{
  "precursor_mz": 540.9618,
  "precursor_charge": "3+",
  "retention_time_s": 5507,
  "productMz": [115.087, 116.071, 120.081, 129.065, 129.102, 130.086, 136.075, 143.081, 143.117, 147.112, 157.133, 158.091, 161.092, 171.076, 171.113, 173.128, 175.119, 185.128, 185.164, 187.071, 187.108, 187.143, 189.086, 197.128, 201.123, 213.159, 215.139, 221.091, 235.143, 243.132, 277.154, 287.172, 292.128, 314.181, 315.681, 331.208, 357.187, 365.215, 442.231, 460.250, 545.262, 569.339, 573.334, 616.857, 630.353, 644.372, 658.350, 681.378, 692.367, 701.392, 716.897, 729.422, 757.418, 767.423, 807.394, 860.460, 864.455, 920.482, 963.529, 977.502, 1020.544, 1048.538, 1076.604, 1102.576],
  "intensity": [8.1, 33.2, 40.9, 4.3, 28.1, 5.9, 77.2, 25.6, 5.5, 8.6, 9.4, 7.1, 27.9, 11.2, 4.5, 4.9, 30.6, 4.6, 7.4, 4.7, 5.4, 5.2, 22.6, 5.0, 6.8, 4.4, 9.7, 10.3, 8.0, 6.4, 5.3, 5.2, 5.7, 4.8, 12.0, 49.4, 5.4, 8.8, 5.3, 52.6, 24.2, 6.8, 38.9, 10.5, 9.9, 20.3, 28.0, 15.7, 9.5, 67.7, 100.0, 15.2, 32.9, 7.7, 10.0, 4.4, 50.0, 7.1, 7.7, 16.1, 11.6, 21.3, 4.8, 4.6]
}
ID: STAERIVYGALEGVR
How sure: 0.99
Chemical formula: C70H117N21O23
Precursor mass error: +0.3 ppm
Share of listed intensity explained: 76%
Bonds covered: 13 of 14
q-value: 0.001
Precursor neutral mass: 1619.864 Da
Order not shown by the fragments: G13-V14
Ions assigned:
129.07  int GA
136.08  imm(Y)
157.13  int AL-CO
158.09  y1-NH3
161.09  a2
171.08  b2-H2O
175.12  y1
185.13  int AL
185.16  int IV-CO
187.07  int EG
189.09  b2
213.16  int IV
215.14  int LE-CO
221.09  int YG
243.13  int LE
287.17  y5²⁺
292.13  int YGA
314.18  y3-NH3
331.21  y3
357.19  int AER
460.25  y4
545.26  b5
573.33  y5
616.86  y11²⁺
630.35  a6
644.37  y6
658.35  b6
681.38  y12²⁺
701.39  y7
716.90  y13²⁺
729.42  a7
757.42  b7
767.42  y14²⁺
864.46  y8
920.48  b8
963.53  y9
977.50  b9
1020.54  a10
1048.54  b10
1076.60  y10

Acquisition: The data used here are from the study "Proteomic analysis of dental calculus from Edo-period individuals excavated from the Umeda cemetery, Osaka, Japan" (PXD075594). Calculus (<10 mg) decalcified with EDTA (Tryps-IN protocol); EDTA supernatant and washed pellet fractions digested with trypsin and Lys-C, C18 StageTip cleanup; LC-MS/MS on Orbitrap Q Exactive Plus. The digest was prepared with trypsin. How were the spectra acquired? On Q Exactive Plus, using HCD.